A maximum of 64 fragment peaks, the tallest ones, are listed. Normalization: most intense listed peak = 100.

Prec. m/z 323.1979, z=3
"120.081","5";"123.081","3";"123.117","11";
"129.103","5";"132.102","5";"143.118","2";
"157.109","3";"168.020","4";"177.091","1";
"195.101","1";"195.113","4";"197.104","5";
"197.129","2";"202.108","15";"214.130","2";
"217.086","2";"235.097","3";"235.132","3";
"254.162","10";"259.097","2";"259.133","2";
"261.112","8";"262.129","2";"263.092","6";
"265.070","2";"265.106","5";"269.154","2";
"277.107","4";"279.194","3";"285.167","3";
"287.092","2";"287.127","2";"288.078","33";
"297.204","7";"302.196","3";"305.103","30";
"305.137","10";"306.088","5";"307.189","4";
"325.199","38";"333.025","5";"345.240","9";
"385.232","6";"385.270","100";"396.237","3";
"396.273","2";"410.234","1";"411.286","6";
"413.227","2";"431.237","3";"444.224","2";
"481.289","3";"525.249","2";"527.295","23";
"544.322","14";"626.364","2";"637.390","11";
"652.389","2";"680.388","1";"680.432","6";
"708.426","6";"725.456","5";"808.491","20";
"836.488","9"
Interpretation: RPAVGRAQL (almost certain, 99%)
PTMs: none
Formula: C41H74N16O11
Calculated mass: 966.5723 Da
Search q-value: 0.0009
Neutral mass: 966.572 Da
Order not shown by the fragments: R1-P2
Ion assignments: 325.199 [b3] | 527.295 [y5-NH3] | 808.491 [a8] | 544.322 [y5] | 637.390 [b6] | 254.162 [b2] | 836.488 [b8] | 297.204 [a3] | 708.426 [b7] | 680.432 [a7] | 132.102 [y1] | 307.189 [b3-H2O] | 481.289 [b5] | 285.167 [internal GRA] | 626.364 [y6-NH3] | 413.227 [internal GRAQ] | 410.234 [b8-NH3²⁺]

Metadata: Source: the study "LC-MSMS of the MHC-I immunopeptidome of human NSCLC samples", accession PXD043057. The specimen is from Homo sapiens. Keep in mind that nobody digested this sample with a protease before measuring it. Which instrument? orbitrap.